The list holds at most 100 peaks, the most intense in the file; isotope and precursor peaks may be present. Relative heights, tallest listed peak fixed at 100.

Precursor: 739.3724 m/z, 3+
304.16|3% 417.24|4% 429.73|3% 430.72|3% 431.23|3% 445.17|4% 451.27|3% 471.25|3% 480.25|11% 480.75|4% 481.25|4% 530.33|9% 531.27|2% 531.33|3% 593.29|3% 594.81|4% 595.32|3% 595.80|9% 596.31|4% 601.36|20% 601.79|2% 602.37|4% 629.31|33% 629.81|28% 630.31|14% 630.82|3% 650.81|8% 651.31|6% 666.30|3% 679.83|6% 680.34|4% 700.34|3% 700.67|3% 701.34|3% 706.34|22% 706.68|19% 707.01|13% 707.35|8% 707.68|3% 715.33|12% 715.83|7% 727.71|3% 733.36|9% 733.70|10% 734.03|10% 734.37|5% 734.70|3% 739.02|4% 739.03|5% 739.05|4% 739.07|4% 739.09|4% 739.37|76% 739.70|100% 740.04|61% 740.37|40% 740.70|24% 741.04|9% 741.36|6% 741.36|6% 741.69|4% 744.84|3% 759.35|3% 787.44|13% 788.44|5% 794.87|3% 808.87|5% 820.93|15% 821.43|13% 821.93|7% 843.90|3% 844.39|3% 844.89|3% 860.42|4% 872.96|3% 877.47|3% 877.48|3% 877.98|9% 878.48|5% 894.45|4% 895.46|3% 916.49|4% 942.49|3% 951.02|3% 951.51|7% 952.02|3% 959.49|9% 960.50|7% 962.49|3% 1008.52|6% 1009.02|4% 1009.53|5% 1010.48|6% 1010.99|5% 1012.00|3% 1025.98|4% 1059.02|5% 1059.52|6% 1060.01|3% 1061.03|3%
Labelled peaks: 304.16 is y2; 417.24 is y3; 429.73 is b7++; 471.25 is b8-H2O++; 480.25 is b8++; 480.75 is b8++ 13C; 530.33 is y4; 531.27 is PNYR internal; 531.33 is y4 13C; 593.29 is b10++; 601.36 is y5; 602.37 is y5 13C; 629.31 is y10++; 629.81 is y10++ 13C; 630.31 is y10++ 13C2; 650.81 is b11++; 651.31 is b11++ 13C; 679.83 is y11++; 680.34 is y11++ 13C; 706.34 is y17+++; 706.68 is y17+++ 13C; 707.01 is y17+++ 13C2; 707.35 is y17+++ 13C3; 715.33 is b12++; 715.83 is b12++ 13C; 733.36 is parent-H2O+++; 733.70 is parent-H2O+++ 13C; 734.03 is parent-H2O+++ 13C2; 734.37 is parent-H2O+++ 13C3; 739.37 is parent+++; 739.70 is parent+++ 13C; 740.04 is parent+++ 13C2; 740.37 is parent+++ 13C3; 787.44 is y6; 788.44 is y6 13C; 843.90 is b14++; 916.49 is y7; 959.49 is b8; 960.50 is b8 13C; 1010.48 is y16++; 1059.02 is y17++; 1059.52 is y17++ 13C; 1060.01 is y17++ 13C2
Plausible peptides:
* VPNYRDLTPEDEWALLER | secure
Mods: none | Chemical formula: C99H150N26O32 | Theoretical neutral mass: 2215.0909 Da | Precursor mass error: +2.0 ppm | Intensity explained: 70% | Order not shown by the fragments: N3-L7, P9-E10, E17-R18

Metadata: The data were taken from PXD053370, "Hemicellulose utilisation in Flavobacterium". Species: Flavobacterium sp. F52. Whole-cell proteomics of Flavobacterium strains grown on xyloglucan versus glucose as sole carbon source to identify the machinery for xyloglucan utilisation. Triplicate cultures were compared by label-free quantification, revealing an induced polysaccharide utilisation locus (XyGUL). Conditions of this sample: strain: DSM2064 (UW101); material: whole cells; medium: minimal A medium with glucose. The proteins had been digested by trypsin. The data come from Orbitrap Fusion.